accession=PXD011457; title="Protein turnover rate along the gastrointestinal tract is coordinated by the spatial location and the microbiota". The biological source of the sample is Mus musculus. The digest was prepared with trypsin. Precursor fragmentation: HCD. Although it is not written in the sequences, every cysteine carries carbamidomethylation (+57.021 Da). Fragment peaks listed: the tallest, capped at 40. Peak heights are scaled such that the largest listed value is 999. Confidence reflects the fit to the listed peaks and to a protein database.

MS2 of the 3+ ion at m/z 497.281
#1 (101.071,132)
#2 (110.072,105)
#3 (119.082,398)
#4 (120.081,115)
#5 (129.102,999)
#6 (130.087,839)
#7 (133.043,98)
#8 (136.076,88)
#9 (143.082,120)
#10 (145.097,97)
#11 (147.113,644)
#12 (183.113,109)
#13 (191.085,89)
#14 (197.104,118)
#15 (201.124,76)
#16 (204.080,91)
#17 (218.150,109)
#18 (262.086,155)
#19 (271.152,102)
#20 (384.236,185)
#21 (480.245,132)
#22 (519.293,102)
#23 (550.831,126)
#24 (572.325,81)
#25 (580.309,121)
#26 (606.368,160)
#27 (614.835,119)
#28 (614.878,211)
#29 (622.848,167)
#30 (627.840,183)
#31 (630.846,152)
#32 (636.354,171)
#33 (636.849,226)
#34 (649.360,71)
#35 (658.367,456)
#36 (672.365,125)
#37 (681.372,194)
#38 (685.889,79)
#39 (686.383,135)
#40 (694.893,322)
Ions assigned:
129.102: y1-H2O+
130.087: y1-NH3+
133.043: C(cam) immonium
147.113: y1+
201.124: y2-NH3+
218.150: y2+
262.086: b2+
480.245: b8++
606.368: y11-NH3++
614.878: y11++
627.840: b11-H2O++
636.849: b11++
672.365: b12++
685.889: y12-H2O++
686.383: y12-NH3++
694.893: y12++
Peptide matches:
* TCNSARIRVLTAK - 0.90
Formula: C61H112N22O19S
Monoisotopic mass: 1488.8195 Da
Bond coverage: 5 of 12
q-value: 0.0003
Protein match: Lipoma-preferred partner homolog (Lpp, Q8BFW7)
Location: 596-608
Protein's organism: Mus musculus
Observed mass: 1488.821 Da
Order not fixed by the main ion series: N3-R8, V9-T11